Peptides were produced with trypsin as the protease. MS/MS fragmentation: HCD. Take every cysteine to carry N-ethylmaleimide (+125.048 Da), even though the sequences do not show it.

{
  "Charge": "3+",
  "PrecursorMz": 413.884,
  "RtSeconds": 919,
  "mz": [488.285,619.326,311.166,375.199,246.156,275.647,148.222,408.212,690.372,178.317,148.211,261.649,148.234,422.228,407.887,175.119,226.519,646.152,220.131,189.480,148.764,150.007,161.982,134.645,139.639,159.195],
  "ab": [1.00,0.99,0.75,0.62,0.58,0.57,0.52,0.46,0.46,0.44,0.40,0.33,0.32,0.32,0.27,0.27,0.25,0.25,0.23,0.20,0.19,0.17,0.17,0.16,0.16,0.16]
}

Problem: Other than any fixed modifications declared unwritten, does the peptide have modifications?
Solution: Modifications to report: none.

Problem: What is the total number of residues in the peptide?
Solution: A total of 10 residues.

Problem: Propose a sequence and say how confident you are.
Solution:
#1 QRHQAMLEAR (prob. 99%)

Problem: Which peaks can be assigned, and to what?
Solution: 175.119: y1, 246.156: y2, 275.647: b4^2, 311.166: b5^2, 375.199: y3, 407.887: precursor-H2O^3, 408.212: precursor-NH3^3, 422.228: b3, 488.285: y4, 619.326: y5

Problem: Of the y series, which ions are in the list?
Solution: y1, y2, y3, y4 and y5.

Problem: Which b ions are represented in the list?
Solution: b3, b4 and b5.

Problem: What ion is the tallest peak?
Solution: m/z 488.285 represents y4, namely the last 4 residues (LEAR), charge 1+.